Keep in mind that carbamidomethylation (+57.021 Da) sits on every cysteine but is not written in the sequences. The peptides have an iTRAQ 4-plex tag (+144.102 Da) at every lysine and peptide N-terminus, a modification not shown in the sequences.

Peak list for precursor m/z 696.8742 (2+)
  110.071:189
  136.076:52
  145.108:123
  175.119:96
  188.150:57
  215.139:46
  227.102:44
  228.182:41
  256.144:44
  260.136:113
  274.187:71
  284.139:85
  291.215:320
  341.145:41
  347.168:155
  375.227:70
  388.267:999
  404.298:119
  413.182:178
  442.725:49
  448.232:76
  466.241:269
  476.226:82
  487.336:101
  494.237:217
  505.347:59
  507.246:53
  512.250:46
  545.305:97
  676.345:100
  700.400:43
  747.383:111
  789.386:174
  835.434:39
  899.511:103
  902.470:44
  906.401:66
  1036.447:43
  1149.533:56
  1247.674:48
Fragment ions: whole tag at 145.108; internal-PW-CO at 256.144; b1 at 260.136; y1-NH3 at 274.187; internal-PW at 284.139; y1 at 291.215; b2 at 347.168; y2 at 388.267; internal-PWE at 413.182; a3 at 466.241; b3-H2O at 476.226; y3 at 487.336; b3 at 494.237; internal-PWEV at 512.250; y6 at 899.511
Putative peptide: DSFPWEVPK [99%]
PTMs: only the fixed ones | Elemental formula: C61[13C]6H97N13[15N]2O17 | Precursor error: +0.7 ppm | Matched intensity: 62% | Bond coverage: 6 of 8 | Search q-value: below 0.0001 | Measured neutral mass: 1391.734 Da

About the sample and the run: The specimen is from Mus musculus. Pooled sperm proteins reduced with DTT, alkylated with iodoacetamide, trypsin digested overnight, iTRAQ labelled; analysed on a Q Exactive. Sample conditions: material: sperm; itraq mix: Cmtm4 knockout and wild type. Digestion protease: trypsin. For these measurements the instrument was Q Exactive.